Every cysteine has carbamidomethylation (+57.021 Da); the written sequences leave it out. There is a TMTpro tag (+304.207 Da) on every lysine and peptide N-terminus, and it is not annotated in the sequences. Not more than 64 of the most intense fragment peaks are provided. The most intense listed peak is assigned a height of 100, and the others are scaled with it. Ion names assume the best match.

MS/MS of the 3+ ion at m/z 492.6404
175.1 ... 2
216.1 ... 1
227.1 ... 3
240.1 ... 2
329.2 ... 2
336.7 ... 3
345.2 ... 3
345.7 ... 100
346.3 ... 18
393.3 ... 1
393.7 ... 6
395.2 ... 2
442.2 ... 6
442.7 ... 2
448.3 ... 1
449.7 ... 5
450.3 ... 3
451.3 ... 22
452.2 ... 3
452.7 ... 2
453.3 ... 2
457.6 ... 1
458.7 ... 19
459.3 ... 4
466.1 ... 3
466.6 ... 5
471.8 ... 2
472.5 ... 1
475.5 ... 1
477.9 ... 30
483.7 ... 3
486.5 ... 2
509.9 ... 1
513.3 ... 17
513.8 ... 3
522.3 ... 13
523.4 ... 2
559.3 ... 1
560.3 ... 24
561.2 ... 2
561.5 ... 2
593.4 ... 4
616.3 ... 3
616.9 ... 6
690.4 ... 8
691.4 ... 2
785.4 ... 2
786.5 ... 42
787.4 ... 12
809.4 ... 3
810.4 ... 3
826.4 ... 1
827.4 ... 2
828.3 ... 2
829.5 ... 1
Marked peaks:
* 451.3 = y(1)
* 522.3 = y(2)
* 593.4 = y(3)
* 690.4 = y(4)
* 345.7 = y(4) 2+
* 458.7 = y(6) 2+
* 560.3 = b(3)
* 329.2 = b(4) 2+
* 786.5 = b(5)
* 393.7 = b(5) 2+
* 477.9 = b(7) 2+
* 513.3 = b(8) 2+
* 449.7 = y(6)-H2O 2+
* 452.2 = y(1) isotope
* 523.4 = y(2) isotope
* 561.2 = b(3) isotope
* 691.4 = y(4) isotope
* 787.4 = b(5) isotope
Best match: AALPEPAAK (confidence 0.99)
Modifications: only the fixed ones
Elemental formula: C55[13C]14H116N12[15N]4O18
Calculated monoisotopic mass: 1474.9005 Da
Precursor error: -0.7 ppm
Bond coverage: 6 of 8
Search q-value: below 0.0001
Protein match: Aminopeptidase N (KY5_1979c, A0A291Q691)
Location: 715-723
Protein's organism: Streptomyces formicae
Precursor neutral mass: 1474.899 Da
Order not fixed by the main ion series: A1-L3

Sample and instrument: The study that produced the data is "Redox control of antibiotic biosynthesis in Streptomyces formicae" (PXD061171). organism=Streptomyces formicae. Conditions of this sample: material: whole-cell biomass; medium: SFM agar; time: 5 days growth. Protein digestion was performed with trypsin. Fragment spectra were generated by CID and measured on Orbitrap Eclipse. Fragment m/z values are accurate only to about 0.5.